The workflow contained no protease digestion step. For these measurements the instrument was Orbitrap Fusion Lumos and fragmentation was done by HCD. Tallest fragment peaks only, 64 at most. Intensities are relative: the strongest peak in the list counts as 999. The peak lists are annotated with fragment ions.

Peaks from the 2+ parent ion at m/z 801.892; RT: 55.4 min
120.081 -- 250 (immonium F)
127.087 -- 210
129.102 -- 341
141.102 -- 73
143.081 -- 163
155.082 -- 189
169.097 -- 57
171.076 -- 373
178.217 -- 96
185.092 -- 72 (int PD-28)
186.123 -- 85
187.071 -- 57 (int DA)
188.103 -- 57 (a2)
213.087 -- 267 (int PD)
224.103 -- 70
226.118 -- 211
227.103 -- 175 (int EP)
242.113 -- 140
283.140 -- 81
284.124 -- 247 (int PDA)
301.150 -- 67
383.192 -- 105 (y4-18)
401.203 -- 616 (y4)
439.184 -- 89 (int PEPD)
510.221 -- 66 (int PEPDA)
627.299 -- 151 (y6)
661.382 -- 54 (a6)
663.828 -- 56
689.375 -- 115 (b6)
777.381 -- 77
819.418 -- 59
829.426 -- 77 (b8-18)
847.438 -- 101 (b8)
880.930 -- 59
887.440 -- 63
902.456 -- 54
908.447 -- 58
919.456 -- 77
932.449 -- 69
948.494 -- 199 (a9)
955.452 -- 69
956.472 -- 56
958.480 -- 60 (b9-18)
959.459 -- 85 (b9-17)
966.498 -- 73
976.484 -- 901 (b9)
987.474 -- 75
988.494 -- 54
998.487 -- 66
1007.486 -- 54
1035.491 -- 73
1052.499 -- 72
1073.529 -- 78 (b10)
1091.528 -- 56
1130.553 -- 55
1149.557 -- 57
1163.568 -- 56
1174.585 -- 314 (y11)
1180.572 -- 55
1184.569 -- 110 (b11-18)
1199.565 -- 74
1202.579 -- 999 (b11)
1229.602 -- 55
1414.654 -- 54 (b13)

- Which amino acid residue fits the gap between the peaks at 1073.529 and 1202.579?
  The gap comes to 129.050. The residue that fits is glutamate (E), residue mass 129.043.

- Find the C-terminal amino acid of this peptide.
  It is valine (V).

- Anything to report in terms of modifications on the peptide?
  None to report.

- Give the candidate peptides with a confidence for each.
  SQGRFLGTEPEPDAV
Confidence: almost certain, 99%

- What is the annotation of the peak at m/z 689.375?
  m/z 689.375 is identified as b6, representing the first 6 residues (SQGRFL), charge 1+.

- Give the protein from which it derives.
  Thiosulfate sulfurtransferase (TST, Q16762), residues 184 to 198.

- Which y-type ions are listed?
  y4, y6 and y11.

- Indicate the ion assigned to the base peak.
  Ion b11 is the peak at m/z 1202.579: the first 11 residues (SQGRFLGTEPE), charge 1+.